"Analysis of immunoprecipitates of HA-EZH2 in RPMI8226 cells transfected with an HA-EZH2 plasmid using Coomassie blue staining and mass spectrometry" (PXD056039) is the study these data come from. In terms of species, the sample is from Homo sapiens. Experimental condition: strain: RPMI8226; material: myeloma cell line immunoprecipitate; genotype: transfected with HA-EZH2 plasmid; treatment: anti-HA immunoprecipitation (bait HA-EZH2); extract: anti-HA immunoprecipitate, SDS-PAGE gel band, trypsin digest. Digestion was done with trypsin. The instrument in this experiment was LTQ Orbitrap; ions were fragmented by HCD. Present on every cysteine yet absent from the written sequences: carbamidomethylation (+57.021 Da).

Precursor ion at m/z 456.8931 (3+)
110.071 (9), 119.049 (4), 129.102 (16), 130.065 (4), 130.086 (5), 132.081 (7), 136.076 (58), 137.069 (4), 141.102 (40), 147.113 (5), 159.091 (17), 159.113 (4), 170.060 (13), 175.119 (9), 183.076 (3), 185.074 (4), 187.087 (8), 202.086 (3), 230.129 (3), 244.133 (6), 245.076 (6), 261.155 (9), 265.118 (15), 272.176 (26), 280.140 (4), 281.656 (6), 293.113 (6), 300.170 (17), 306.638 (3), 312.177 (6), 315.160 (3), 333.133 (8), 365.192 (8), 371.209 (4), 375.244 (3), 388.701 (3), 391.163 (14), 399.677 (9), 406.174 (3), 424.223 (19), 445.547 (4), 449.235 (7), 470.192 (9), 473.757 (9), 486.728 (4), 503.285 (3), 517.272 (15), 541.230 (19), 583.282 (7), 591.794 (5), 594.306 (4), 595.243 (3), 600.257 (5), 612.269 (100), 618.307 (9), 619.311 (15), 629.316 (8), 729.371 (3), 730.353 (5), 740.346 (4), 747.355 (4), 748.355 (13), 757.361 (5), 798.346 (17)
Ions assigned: {"147.113": "y1+ +K", "449.235": "y4+ +SSQ", "740.346": "y6+ +QY", "591.794": "y11++", "629.316": "b6+", "315.160": "b6++", "757.361": "b7+ +Q", "129.102": "y1-H2O+", "130.086": "y1-NH3+", "583.282": "y11-NH3++", "729.371": "a7+", "136.076": "imm. Y", "159.091": "imm. W"}
Peptide matches:
- WGRGTAQYSSQK | high
Modified residues: none
Chemical formula: C59H89N19O19
Explained intensity: 21%
Bond coverage: 5 of 11
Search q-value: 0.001
From protein: Plakophilin-2 (PKP2, Q99959)
Residues: 123-134
Protein's organism: Homo sapiens
Stretches of unproven order: G2-A6, S9-Q11